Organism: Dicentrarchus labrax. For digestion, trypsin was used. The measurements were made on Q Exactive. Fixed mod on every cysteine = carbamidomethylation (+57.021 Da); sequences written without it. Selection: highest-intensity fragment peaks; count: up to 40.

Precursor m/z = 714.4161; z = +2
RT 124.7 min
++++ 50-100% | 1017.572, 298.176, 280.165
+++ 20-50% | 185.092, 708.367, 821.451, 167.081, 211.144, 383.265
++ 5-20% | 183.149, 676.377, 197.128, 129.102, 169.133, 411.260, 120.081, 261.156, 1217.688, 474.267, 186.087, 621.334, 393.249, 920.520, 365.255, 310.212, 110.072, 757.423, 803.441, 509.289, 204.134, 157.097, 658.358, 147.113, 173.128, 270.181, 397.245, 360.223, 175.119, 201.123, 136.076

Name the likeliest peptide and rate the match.
IPSLPVISFNVGGK
Confidence in the match: very high, 99%
Not ruled out: none in contention

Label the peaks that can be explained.
Imm-F = 120.081; y1-H2O = 129.102; y1 = 147.113; VG internal = 157.097; PS-H2O internal = 167.081; PV-CO internal = 169.133; SL-CO internal = 173.128; a2 = 183.149; PS internal = 185.092; PV internal = 197.128; SL internal = 201.123; y2 = 204.134; b2 = 211.144; y3 = 261.156; a3 = 270.181; b3-H2O = 280.165; b3 = 298.176; LPV internal = 310.212; y4 = 360.223; a4 = 383.265; b4-H2O = 393.249; SLPV internal = 397.245; b4 = 411.260; y5 = 474.267; y10^2 = 509.289; y6 = 621.334; PVISFN internal = 658.358; y7 = 708.367; y8-H2O = 803.441; y8 = 821.451; y9 = 920.520; y10 = 1017.572; y12 = 1217.688

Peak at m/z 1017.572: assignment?
The peak at m/z 1017.572 comes from y10, that is, the last 10 residues (PVISFNVGGK), charge 1+.

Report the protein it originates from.
Peptidase A1 domain-containing protein (napsa, A0A8C4DUY8), residues 319 to 332.

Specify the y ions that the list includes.
y1, y2, y3, y4, y5, y6, y7, y8, y9, y10 and y12.

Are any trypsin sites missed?
No missed sites.